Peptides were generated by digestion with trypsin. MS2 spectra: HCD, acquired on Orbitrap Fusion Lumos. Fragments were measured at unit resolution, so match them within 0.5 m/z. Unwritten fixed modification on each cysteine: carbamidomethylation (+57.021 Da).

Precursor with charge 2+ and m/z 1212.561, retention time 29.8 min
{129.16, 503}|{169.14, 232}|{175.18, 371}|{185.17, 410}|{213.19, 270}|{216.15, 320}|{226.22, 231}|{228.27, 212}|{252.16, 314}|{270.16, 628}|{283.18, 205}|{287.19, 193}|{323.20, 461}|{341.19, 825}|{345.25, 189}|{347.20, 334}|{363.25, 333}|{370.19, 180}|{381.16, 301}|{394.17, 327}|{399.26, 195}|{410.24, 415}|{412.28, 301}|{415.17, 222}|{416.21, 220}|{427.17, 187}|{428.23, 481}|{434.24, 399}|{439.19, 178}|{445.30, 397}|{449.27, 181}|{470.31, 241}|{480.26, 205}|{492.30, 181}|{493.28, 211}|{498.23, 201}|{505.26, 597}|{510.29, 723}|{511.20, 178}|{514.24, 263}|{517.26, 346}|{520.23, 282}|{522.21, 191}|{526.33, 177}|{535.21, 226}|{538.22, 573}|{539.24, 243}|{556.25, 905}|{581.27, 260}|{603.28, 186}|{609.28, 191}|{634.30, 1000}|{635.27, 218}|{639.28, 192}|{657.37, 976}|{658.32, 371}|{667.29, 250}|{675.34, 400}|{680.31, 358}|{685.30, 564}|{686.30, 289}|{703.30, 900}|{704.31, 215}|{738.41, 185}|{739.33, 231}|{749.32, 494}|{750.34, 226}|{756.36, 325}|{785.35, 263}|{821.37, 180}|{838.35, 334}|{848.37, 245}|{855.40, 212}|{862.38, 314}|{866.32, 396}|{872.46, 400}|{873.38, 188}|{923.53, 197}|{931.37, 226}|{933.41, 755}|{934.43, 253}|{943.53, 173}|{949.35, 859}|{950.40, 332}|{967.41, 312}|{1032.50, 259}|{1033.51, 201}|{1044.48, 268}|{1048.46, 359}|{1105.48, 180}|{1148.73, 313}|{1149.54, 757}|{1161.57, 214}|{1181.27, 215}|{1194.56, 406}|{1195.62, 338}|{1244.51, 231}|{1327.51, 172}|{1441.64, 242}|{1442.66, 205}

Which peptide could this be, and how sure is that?
VIEGDKNVNM[Oxidation]M[Oxidation]EVAIDEACVR (secure, 98%)

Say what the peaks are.
y1 at 175.18, a2 at 185.17, b2 at 213.19, b4-18 at 381.16, b4 at 399.26, y3 at 434.24, y4 at 505.26, b5 at 514.24, y10^2 at 581.27, y5 at 634.30, y5+i at 635.27, b7-18 at 738.41, b7-17 at 739.33, y6 at 749.32, y6+i at 750.34, b7 at 756.36, y13^2 at 785.35, b8 at 855.40, y7 at 862.38, y8 at 933.41, y8+i at 934.43, y9 at 1032.50, y9+i at 1033.51, y10 at 1161.57